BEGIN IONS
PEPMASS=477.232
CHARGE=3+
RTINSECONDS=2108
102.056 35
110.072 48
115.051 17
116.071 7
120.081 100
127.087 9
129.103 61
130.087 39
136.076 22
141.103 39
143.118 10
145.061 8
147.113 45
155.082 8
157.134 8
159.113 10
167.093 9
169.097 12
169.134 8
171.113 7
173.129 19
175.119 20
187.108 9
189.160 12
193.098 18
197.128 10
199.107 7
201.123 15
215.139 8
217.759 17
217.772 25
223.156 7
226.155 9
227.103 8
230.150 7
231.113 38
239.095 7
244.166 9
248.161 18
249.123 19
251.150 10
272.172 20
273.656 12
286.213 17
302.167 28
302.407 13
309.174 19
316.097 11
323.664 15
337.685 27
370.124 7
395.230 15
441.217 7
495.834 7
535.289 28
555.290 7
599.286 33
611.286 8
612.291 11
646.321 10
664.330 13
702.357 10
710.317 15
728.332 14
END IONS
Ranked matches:
#1 APK[+114.0429]SGFEGM[+15.9949]FTK	99%
Mods: a diglycine remnant of ubiquitin on K3 and oxidation on M9 | Bonds covered: 7 of 11 | Species: Homo sapiens | Order not fixed by the main ion series: A1-P2, K3-G5, G8-M9
Assignments: 102.056 is immonium E, 116.071 is y2-NH3++, 120.081 is immonium F, 129.103 is y1-H2O, 130.087 is y1-NH3, 141.103 is a2, 147.113 is y1, 169.097 is b2, 230.150 is y2-H2O, 248.161 is y2, 395.230 is y3, 535.289 is y5-CH4SO, 555.290 is b5, 599.286 is y5, 664.330 is y6-CH4SO, 702.357 is b6, 710.317 is y6-H2O, 728.332 is y6

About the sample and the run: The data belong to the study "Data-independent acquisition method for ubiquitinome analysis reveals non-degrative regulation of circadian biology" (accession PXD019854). Derived from Homo sapiens. Sample details: strain: U2OS; material: cells; treatment: MG132 (proteasome inhibitor); dose: 10 µM; time: 4 h; medium: DMEM with 10% fetal bovine serum; extract: diGly (K-ε-GG) antibody enrichment; fraction: pool P1. Digestion: trypsin. Measured on Q Exactive (HCD).